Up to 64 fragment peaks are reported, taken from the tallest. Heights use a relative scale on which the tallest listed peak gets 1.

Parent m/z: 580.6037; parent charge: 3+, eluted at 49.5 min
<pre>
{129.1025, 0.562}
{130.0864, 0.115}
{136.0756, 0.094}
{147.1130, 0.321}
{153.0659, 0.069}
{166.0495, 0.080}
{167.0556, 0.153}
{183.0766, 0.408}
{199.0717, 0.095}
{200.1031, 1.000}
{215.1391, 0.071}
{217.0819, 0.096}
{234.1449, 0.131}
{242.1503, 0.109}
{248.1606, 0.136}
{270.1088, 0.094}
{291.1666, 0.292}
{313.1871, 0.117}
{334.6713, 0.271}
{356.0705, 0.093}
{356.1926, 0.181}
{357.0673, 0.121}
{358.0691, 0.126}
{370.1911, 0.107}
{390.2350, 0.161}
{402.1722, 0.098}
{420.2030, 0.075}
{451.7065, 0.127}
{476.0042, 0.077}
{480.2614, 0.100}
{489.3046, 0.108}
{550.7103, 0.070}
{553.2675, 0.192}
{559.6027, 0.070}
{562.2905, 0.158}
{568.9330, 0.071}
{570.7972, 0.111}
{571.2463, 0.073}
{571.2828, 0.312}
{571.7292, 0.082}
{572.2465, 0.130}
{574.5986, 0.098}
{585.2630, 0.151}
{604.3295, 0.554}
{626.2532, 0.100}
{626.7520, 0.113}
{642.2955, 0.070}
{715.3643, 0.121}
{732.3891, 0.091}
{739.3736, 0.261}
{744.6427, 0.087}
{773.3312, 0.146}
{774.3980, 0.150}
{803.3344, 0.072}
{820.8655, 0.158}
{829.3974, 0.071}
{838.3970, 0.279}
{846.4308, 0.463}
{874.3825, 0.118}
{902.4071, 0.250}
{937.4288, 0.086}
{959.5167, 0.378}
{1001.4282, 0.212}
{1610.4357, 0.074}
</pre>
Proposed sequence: VGREEPAM[+31.9898]SM[+15.9949]DVVGSK - probable, 90%
Molecular formula: C69H118N20O28S2
Theoretical neutral mass: 1738.7866 Da
Mass error: +1.5 ppm
Intensity explained: 47%
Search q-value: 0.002
Neutral mass: 1738.789 Da
Peak annotations:
<pre>
{129.1025, 0.562} = a2
{130.0864, 0.115} = y1-NH3
{136.0756, 0.094} = ?
{147.1130, 0.321} = y1
{153.0659, 0.069} = ?
{166.0495, 0.080} = ?
{167.0556, 0.153} = ?
{183.0766, 0.408} = ?
{199.0717, 0.095} = ?
{200.1031, 1.000} = ?
{215.1391, 0.071} = ?
{217.0819, 0.096} = ?
{234.1449, 0.131} = y2
{242.1503, 0.109} = ?
{248.1606, 0.136} = ?
{270.1088, 0.094} = ?
{291.1666, 0.292} = y3
{313.1871, 0.117} = ?
{334.6713, 0.271} = b6++
{356.0705, 0.093} = ?
{356.1926, 0.181} = ?
{357.0673, 0.121} = ?
{358.0691, 0.126} = ?
{370.1911, 0.107} = b7++
{390.2350, 0.161} = y4
{402.1722, 0.098} = ?
{420.2030, 0.075} = ?
{451.7065, 0.127} = b8++
{476.0042, 0.077} = ?
{480.2614, 0.100} = ?
{489.3046, 0.108} = y5
{550.7103, 0.070} = ?
{553.2675, 0.192} = b5-H2O
{559.6027, 0.070} = ?
{562.2905, 0.158} = ?
{568.9330, 0.071} = ?
{570.7972, 0.111} = ?
{571.2463, 0.073} = ?
{571.2828, 0.312} = b5
{571.7292, 0.082} = ?
{572.2465, 0.130} = ?
{574.5986, 0.098} = precursor-H2O+++
{585.2630, 0.151} = y11++
{604.3295, 0.554} = y6
{626.2532, 0.100} = b11++
{626.7520, 0.113} = b11++ iso1
{642.2955, 0.070} = ?
{715.3643, 0.121} = ?
{732.3891, 0.091} = ?
{739.3736, 0.261} = b7
{744.6427, 0.087} = ?
{773.3312, 0.146} = ?
{774.3980, 0.150} = y8-CH4SO
{803.3344, 0.072} = ?
{820.8655, 0.158} = y15++
{829.3974, 0.071} = ?
{838.3970, 0.279} = y8
{846.4308, 0.463} = ?
{874.3825, 0.118} = ?
{902.4071, 0.250} = b8
{937.4288, 0.086} = y9-CH4SO
{959.5167, 0.378} = ?
{1001.4282, 0.212} = y9
{1610.4357, 0.074} = ?
</pre>

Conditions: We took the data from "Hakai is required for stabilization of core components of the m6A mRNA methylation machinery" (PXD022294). The specimen is from Drosophila melanogaster. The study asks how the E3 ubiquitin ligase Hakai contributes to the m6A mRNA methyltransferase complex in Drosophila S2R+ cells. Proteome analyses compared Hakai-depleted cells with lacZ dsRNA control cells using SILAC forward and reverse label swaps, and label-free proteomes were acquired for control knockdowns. Recorded for this sample: strain: S2R+; material: cells; genotype: control knockdown (lacZ dsRNA). Digestion was done with trypsin. Spectra from Q Exactive Plus, fragmentation method HCD.